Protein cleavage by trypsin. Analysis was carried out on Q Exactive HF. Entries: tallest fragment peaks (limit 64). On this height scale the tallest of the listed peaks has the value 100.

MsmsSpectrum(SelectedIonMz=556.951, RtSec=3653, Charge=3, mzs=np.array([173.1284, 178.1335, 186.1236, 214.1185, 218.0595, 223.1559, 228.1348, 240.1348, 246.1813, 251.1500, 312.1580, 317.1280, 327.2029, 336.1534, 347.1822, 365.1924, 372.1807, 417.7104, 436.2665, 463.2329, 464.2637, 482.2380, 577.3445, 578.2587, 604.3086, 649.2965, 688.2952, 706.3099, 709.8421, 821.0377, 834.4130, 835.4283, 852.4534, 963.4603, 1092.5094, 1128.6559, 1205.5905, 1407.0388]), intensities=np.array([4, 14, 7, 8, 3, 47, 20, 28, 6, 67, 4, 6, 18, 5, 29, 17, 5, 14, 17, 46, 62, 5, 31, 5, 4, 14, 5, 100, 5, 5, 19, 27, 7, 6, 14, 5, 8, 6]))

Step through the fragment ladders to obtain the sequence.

At charge 3+, a precursor m/z of 556.951 gives a neutral mass of 1667.831 Da.

y ladder, read from the C-terminal end, beginning with water plus a proton (19.018):
y2 246.1813: +227.1635 = a mass that would fit K + V
y4 463.2329: +217.0516 = a mass that would fit C(+57.02) + G
y5 578.2587: +115.0258 = D
y6 649.2965: +71.0378 = A
y7 706.3099: +57.0134 = G
y8 834.4130: +128.1031 = K
y9 963.4603: +129.0473 = E
y10 1092.5094: +129.0491 = E
y11 1205.5905: +113.0811 = L/I
Mass difference, last y ion to MH+: 463.25 = a gap of unknown composition

b ladder, read from the N-terminal end, beginning with a proton (1.007):
b2 251.1500: +250.1427 = a mass that would fit H + L/I
b3 365.1924: +114.0424 = N
b4 464.2637: +99.0713 = V
b5 577.3445: +113.0808 = L/I
b7 835.4283: +258.0838 = perhaps E + E

These singly charged ions give only part of the sequence: (250.1427 Da)NVLEEKGAD(217.0516 Da)(227.1635 Da). Each L may be isoleucine.

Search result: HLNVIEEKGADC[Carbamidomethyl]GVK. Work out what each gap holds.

HL accounts for the 250.1427 gap (calc. 250.143).
C[Carbamidomethyl]G accounts for the 217.0516 gap (calc. 217.052).
VK accounts for the 227.1635 gap (calc. 227.163).
The whole peptide comes to 1667.830 Da, against 1667.831 measured.

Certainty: high, 99%
Labelled peaks: [(246.1813, "y2 +VK"), (463.2329, "y4 +C[Carbamidomethyl]G"), (578.2587, "y5 +D"), (649.2965, "y6 +A"), (706.3099, "y7 +G"), (834.4130, "y8 +K"), (417.7104, "y8++"), (963.4603, "y9 +E"), (482.2380, "y9++"), (1092.5094, "y10 +E"), (1205.5905, "y11 +I"), (709.8421, "y13++ +NV"), (251.1500, "b2 +HL"), (365.1924, "b3 +N"), (464.2637, "b4 +V"), (577.3445, "b5 +I"), (835.4283, "b7 +EE"), (347.1822, "b3-H2O"), (223.1559, "a2"), (436.2665, "a4"), (186.1236, "internal KG"), (214.1185, "internal NV"), (218.0595, "internal C[Carbamidomethyl]G"), (228.1348, "internal LN"), (317.1280, "internal C[Carbamidomethyl]GV"), (327.2029, "internal LNV")]